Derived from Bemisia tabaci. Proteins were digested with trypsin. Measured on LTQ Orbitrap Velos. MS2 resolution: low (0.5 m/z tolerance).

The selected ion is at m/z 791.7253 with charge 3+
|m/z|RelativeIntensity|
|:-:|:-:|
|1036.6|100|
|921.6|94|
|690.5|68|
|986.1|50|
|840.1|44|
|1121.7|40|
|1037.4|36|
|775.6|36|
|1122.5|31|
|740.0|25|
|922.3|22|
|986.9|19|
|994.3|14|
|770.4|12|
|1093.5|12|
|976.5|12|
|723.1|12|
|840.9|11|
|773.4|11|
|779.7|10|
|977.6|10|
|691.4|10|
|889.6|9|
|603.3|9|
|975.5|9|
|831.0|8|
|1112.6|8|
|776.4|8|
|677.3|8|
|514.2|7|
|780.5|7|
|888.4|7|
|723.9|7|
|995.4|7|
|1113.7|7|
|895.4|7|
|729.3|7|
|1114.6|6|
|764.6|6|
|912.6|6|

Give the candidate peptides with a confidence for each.
MGLTEYEAVKEM(+15.99)SDGITELIK - 99%

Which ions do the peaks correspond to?
514.2: b5-H2O, 603.3: y5, 677.3: b6-H2O, 690.5: y12++, 729.3: y19+++, 740.0: y13++, 773.4: y7, 775.6: y14++, 831.0: y15-H2O++, 840.1: y15++, 888.4: y8, 895.4: b8, 912.6: y16-H2O++, 921.6: y16++, 975.5: y9, 976.5: b9-H2O, 986.1: y17++, 994.3: b9, 995.4: b9 13C, 1036.6: y18++, 1093.5: y19++, 1112.6: y20-H2O++, 1121.7: y20++

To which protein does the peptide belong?
arginine kinase (BEMITA_LOCUS9986, A0A9P0CE32), residues 531 to 551 (shared; other genes: 1).

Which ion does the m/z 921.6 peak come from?
The ion at m/z 921.6 is y16++, corresponding to the last 16 residues (YEAVKEMSDGITELIK), charge 2+.

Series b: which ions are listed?
b8 and b9.

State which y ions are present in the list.
y5, y7, y8, y9, y12, y13, y14, y15, y16, y17, y18, y19 and y20.